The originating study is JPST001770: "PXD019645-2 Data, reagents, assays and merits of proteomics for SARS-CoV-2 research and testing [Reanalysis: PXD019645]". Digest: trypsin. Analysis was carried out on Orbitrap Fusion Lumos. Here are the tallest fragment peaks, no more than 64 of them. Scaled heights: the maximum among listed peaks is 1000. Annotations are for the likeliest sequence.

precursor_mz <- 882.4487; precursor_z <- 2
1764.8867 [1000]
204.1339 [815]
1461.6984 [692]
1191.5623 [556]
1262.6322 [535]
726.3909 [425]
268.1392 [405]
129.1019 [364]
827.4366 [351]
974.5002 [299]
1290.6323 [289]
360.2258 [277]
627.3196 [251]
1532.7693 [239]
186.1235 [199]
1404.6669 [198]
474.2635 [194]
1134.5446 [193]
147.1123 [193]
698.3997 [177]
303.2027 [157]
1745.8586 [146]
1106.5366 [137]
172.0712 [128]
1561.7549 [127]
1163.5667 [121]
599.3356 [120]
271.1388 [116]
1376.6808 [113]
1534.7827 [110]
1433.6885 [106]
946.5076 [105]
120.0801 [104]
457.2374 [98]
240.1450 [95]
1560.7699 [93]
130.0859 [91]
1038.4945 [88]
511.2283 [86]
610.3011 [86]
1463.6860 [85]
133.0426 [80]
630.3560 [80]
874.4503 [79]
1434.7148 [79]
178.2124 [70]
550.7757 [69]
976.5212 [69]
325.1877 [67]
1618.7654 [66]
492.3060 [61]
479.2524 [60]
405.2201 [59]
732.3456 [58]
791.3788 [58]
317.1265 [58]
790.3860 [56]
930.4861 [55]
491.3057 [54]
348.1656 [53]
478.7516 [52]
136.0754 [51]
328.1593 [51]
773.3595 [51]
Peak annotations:
- imm. F, 120.08
- y1-H2O, 129.10
- y1-NH3, 130.09
- imm. C(cam), 133.04
- imm. Y, 136.08
- y1, 147.11
- internal-NG, 172.07
- y2-H2O, 186.12
- y2, 204.13
- a2, 240.15
- b2, 268.14
- internal-GVN, 271.14
- y3, 303.20
- internal-C[Carbamidomethyl]GV, 317.13
- internal-GVNG, 328.16
- b3-NH3, 348.17
- y4, 360.23
- y5-NH3, 457.24
- y5, 474.26
- b8-H2O^2, 478.75
- b8-NH3^2, 479.25
- b4-NH3, 511.23
- b5-NH3, 610.30
- b5, 627.32
- y7, 630.36
- a6, 698.40
- b6, 726.39
- y8-NH3, 773.36
- y8, 790.39
- b7, 827.44
- a8, 946.51
- b8, 974.50
- y10, 1038.49
- a9, 1106.54
- b9, 1134.54
- a10, 1163.57
- b10, 1191.56
- a11, 1262.63
- b11, 1290.63
- a12, 1376.68
- b12, 1404.67
- a13, 1433.69
- b13, 1461.70
- a14, 1532.77
- b14, 1560.77
Top candidate: [Gln->pyro-Glu]-QRPYVVTFC[Carbamidomethyl]GVNGVGK
Confidence: secure, 99%
Molecular formula: C79H122N22O22S | Intensity explained: 79%